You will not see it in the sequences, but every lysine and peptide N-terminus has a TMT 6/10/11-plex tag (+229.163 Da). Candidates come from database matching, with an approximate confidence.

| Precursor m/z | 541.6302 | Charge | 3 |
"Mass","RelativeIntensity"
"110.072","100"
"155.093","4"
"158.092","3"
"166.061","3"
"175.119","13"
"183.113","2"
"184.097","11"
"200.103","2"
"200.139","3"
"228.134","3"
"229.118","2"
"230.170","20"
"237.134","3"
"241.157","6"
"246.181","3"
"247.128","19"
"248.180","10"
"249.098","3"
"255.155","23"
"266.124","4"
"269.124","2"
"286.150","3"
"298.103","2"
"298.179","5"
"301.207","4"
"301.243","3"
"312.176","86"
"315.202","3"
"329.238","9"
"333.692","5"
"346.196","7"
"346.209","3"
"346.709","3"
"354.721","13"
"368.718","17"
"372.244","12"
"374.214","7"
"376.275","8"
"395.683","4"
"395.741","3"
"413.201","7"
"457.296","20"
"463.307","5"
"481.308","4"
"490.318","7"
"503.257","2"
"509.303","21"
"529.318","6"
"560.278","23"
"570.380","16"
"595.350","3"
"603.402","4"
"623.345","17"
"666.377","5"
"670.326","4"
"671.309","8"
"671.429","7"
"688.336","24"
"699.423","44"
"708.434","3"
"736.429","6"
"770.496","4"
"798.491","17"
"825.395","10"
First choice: VQLEVHQGEAQR
Conf.: confident
Not ruled out: none close
Molecular formula: C66[13C]4H116N21[15N]O22
Calculated mass: 1621.8739 Da
Precursor error: -3.2 ppm
Bond coverage: 10 of 11
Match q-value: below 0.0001
Taxon: Equus caballus
Identified fragments: imm H 110.072, y1-NH3 158.092, y1 175.119, int. AQ 200.103, int. EV 229.118, tag ion 230.170, int. VH 237.134, int. HQ 266.124, y2-NH3 286.150, a1 301.243, b1 329.238, y3 374.214, y7++ 413.201, b2 457.296, y4 503.257, y5 560.278, b3 570.380, y6-H2O 670.326, y6-NH3 671.309, a4 671.429, y6 688.336, b4 699.423, a5 770.496, b5 798.491, y7 825.395

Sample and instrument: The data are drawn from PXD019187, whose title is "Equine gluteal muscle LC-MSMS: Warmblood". The sample is from Equus caballus. Recorded for this sample: strain: Warmblood; material: gluteus medius muscle; mixed groups: myofibrillar myopathy and control horses in one TMT10 set; extract: RIPA buffer protein extract, tryptic peptides. Enzyme: trypsin. Tandem mass spectra were obtained on Q Exactive HF.